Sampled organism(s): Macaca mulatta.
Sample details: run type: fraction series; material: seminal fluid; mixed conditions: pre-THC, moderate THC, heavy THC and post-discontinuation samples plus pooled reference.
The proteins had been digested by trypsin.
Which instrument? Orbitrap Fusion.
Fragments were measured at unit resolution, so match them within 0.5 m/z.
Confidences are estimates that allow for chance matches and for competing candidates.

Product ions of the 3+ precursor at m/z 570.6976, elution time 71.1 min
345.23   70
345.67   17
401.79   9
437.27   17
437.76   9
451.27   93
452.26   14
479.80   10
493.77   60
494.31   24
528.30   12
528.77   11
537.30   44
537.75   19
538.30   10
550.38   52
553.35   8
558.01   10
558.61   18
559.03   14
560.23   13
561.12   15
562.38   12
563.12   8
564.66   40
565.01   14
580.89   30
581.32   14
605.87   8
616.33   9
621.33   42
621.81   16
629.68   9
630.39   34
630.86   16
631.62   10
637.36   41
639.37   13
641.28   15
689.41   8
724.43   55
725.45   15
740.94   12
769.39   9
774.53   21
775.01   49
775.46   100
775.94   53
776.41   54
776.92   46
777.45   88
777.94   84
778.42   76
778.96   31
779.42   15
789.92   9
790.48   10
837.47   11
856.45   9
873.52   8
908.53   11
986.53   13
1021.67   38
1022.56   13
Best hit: [+304.2071]-RIDIALSSVK[+304.2071]
ID confidence: 99%
Other candidates: -
Monoisotopic mass: 1709.0697 Da
Precursor mass error: +0.8 ppm
Matched intensity: 40%
Bonds covered: 7 of 9
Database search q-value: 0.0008
Stretches of unproven order: R1-D3
Assigned peaks:
345.23  b3^2+
401.79  b4^2+
437.27  b5^2+
451.27  y1
452.26  y1 isotope
493.77  b6^2+
537.30  b7^2+
550.38  y2
564.66  parent-H2O^3+
580.89  b8^2+
630.39  b9^2+
637.36  y3
689.41  b3
724.43  y4
725.45  y4 isotope
774.53  a4
837.47  y5
873.52  b5
908.53  y6
986.53  b6
1021.67  y7
1022.56  y7 isotope